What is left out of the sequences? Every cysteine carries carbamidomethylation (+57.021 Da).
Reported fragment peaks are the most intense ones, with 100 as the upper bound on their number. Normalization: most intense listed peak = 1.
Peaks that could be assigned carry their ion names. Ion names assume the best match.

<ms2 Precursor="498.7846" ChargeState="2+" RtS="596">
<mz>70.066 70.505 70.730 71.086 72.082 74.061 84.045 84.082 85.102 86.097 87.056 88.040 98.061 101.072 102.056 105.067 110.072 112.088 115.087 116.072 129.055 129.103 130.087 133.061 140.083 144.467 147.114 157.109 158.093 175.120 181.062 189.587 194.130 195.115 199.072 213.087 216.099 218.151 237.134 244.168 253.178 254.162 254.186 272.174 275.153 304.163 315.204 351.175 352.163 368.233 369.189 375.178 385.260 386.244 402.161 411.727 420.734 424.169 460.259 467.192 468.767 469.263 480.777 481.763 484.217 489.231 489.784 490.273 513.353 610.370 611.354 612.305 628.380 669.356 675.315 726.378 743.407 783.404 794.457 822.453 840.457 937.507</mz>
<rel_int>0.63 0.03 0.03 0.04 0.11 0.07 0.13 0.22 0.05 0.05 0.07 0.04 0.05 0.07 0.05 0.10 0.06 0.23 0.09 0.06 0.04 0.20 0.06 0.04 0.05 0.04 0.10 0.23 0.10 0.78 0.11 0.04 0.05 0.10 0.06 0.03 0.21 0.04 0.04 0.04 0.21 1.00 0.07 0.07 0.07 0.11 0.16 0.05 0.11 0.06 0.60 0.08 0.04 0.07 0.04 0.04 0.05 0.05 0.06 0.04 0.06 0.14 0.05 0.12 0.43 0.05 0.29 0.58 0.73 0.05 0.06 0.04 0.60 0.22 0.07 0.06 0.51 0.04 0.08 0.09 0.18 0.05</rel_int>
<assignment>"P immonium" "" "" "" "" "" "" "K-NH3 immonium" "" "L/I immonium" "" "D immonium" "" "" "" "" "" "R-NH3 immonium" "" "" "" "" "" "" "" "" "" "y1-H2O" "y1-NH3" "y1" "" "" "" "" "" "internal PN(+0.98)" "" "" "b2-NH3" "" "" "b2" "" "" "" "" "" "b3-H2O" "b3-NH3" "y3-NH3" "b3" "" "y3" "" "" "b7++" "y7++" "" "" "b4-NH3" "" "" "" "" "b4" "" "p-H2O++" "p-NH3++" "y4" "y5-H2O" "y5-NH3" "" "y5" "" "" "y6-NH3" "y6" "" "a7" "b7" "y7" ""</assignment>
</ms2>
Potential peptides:
1) RPN(+0.98)DKPLR 0.99
Chemical formula: C42H73N15O13
Calculated mass: 995.5512 Da
Precursor mass error: +3.4 ppm
Matched intensity: 67%
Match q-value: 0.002
Observed mass: 995.555 Da
Order not fixed by the main ion series: P6-L7

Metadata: The analysed material came from Fusarium graminearum. The sample: extract: stress granule-enriched fraction. Proteins were proteolysed with trypsin. Instrument: Q Exactive.